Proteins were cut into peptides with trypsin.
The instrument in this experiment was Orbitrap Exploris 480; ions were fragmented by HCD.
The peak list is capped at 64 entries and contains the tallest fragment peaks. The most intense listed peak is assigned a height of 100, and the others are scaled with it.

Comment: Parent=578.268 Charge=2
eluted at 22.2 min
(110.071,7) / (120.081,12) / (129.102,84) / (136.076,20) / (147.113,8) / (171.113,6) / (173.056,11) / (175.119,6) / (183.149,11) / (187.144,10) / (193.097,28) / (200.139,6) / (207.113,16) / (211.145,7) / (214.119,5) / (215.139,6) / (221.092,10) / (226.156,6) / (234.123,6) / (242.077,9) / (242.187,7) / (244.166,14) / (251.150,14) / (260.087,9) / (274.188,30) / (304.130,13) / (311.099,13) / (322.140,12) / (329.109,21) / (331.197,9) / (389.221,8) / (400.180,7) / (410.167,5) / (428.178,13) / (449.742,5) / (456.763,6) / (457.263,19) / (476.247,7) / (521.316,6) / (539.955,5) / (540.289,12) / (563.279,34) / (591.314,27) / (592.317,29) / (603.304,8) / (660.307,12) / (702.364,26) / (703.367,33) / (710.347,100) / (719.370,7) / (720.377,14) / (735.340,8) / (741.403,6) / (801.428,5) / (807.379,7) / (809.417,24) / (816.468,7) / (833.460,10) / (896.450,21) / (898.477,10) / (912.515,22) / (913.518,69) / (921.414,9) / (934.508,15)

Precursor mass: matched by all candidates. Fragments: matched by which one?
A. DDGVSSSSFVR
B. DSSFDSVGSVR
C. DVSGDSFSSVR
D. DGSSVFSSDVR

Answer: D
b and y ions matched: 2 for A, 3 for B, 2 for C and 9 for D.

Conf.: 99%
Peak labels: 120.081 = immonium F, 173.056 = b2, 175.119 = y1, 242.077 = b3-H2O, 260.087 = b3, 274.188 = y2, 329.109 = b4-H2O, 428.178 = b5-H2O, 476.247 = y4, 563.279 = y5, 710.347 = y6, 809.417 = y7, 896.450 = y8
Likely also present: GYTIQPYSPK/2 at m/z 577.30, with 147.113 = y1, 221.092 = b2, 244.166 = y2, 322.140 = b3, 331.197 = y3, 591.314 = y5, 719.370 = y6